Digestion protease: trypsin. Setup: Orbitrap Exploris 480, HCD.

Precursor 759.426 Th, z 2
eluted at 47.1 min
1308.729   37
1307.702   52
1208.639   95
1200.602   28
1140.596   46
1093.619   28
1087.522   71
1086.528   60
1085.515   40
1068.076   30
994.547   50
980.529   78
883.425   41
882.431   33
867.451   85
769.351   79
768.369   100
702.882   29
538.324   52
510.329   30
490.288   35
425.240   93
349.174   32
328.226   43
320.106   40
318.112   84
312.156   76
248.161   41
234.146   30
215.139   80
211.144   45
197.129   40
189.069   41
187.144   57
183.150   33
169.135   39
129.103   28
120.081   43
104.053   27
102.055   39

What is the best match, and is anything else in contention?
* LPVDLLVYDLETK (0.99)

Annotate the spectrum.
102.055 immonium E, 129.103 y1-H2O, 183.150 a2, 211.144 b2, 248.161 y2, 312.156 PVD internal, 425.240 b4, 490.288 y4, 510.329 a5, 538.324 b5, 702.882 y12++, 867.451 y7, 980.529 y8, 1093.619 y9, 1208.639 y10, 1307.702 y11

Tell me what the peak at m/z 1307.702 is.
Ion y11 is the peak at m/z 1307.702: the last 11 residues (VDLLVYDLETK), charge 1+.